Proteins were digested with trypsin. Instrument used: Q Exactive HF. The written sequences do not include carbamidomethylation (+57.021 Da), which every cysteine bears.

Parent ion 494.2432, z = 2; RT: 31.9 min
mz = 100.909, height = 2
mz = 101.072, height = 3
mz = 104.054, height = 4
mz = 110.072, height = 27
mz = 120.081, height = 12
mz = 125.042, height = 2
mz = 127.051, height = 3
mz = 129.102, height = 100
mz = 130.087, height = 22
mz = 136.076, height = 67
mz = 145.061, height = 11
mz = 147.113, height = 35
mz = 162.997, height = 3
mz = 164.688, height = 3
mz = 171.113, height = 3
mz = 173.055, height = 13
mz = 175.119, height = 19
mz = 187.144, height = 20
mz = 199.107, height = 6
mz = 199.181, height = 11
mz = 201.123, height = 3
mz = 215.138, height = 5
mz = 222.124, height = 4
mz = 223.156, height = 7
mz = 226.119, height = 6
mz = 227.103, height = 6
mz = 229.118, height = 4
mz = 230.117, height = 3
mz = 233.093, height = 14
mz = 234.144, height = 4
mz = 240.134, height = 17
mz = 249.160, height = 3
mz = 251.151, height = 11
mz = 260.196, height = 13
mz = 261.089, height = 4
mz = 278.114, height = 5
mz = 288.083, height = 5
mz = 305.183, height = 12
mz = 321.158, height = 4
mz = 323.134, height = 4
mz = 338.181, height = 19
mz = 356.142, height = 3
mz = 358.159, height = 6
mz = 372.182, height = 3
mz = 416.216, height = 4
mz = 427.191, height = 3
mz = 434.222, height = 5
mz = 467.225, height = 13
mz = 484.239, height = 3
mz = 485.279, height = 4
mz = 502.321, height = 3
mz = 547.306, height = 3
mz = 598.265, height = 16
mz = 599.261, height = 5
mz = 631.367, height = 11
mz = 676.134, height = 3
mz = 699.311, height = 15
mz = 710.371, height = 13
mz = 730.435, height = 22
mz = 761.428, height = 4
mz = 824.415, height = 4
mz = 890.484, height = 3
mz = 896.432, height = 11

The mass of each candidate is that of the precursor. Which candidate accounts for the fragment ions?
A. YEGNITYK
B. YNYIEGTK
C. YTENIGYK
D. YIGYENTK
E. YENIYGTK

The peptide is YNYIEGTK (B). Tally of matched b and y ions: 2 for A, 7 for B, 2 for C, 2 for D and 3 for E.

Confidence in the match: 99%
Fragment matches:
| m/z | ion |
|---|---|
| 147.113 | y1 |
| 305.183 | y3 |
| 434.222 | y4 |
| 547.306 | y5 |
| 710.371 | y6 |
| 824.415 | y7 |
| 278.114 | b2 |
| 129.102 | y1-18 |
| 130.087 | y1-17 |
| 416.216 | y4-18 |
| 261.089 | b2-17 |
| 136.076 | Imm-Y |